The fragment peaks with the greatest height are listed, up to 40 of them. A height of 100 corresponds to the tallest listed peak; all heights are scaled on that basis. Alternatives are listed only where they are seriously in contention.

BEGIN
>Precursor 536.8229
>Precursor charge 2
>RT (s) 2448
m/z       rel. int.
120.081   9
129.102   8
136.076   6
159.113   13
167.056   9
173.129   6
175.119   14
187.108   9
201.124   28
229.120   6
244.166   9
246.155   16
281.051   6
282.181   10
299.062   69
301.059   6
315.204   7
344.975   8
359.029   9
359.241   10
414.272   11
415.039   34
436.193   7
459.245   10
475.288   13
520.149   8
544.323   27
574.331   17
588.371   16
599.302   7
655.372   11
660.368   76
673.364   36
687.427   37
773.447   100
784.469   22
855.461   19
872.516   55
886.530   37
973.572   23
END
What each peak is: {"SV-CO internal": 159.113, "a2": 173.129, "y1": 175.119, "SV internal": 187.108, "b2": 201.124, "DL internal": 229.120, "y2": 246.155, "b3-H2O": 282.181, "y3": 359.241, "y6": 660.368, "y7": 773.447, "y8": 872.516, "y9": 973.572}
Peptide matches:
#1 VTVLSVDLAR	0.99
Modifications: none
Monoisotopic mass: 1071.6288 Da
Precursor error: +2.3 ppm
Intensity explained: 45%
Bonds covered: 7 of 9
From protein: Uncharacterized protein (CHLRE_08g358579v5, A0A2K3DGA3)
Position in protein: 55-64
Protein's organism: Chlamydomonas reinhardtii

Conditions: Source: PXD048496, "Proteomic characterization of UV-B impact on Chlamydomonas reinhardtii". Sampled organism(s): Chlamydomonas reinhardtii. Sample conditions: material: cells, membrane-enriched pellet; treatment: UV-B; time: 16 h; medium: High Salt Medium. The proteins had been digested by trypsin. Instrument: Q Exactive HF.